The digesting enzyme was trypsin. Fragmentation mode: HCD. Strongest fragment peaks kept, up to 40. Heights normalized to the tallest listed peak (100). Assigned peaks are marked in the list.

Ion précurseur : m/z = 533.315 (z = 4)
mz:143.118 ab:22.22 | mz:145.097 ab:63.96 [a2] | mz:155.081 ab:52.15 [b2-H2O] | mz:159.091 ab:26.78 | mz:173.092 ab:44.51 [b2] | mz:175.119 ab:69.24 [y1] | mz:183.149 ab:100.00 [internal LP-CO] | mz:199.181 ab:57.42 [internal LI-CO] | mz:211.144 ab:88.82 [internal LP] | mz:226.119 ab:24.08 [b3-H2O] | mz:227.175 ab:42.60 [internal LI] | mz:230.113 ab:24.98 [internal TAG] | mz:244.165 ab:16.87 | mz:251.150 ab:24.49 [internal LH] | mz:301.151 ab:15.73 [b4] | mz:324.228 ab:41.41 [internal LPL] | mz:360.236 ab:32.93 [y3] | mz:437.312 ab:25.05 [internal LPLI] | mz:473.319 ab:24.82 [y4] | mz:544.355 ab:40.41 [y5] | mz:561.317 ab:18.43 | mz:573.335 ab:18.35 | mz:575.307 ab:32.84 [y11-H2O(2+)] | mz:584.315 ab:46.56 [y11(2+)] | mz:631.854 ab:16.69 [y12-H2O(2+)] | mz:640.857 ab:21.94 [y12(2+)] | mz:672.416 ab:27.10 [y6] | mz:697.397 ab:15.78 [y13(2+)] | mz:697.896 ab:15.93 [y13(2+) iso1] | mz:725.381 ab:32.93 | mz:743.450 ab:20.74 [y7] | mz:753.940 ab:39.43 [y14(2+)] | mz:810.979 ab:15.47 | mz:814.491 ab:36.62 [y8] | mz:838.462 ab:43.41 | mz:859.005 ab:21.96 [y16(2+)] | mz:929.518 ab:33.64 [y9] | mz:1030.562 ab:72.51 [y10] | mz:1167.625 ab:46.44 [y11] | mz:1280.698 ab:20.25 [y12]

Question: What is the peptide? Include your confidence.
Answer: ATAGLPLILLHTDAAQALGKR 99%

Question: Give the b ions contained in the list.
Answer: b2 and b4.